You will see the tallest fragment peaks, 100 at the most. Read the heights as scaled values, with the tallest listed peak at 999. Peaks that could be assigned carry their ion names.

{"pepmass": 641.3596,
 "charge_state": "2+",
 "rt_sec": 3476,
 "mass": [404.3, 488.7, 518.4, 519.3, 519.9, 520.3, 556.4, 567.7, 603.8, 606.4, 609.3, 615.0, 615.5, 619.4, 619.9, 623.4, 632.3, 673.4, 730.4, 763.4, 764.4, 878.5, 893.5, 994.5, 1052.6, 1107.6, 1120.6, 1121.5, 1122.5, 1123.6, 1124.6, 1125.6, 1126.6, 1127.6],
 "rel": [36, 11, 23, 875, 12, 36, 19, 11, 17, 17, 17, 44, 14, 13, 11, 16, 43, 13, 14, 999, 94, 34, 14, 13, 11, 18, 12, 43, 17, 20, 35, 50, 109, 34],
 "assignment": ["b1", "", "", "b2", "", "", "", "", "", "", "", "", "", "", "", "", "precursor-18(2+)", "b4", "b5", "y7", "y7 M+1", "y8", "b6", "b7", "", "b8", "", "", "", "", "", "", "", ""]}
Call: [TMTpro]-VDPGGYTIR (confidence 99%)
Cleavages seen: 7 of 8
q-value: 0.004
Protein: Methyltransferase domain-containing protein (KY5_1944c, A0A291Q5S7)
Organism: Streptomyces formicae

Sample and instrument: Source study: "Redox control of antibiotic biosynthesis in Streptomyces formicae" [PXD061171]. The sample derives from Streptomyces formicae. The sample: material: whole-cell biomass; medium: SFM agar; time: 5 days growth. The digestion used trypsin. Spectra were recorded on Orbitrap Eclipse using CID fragmentation. Expect fragment mass errors of up to 0.5 m/z.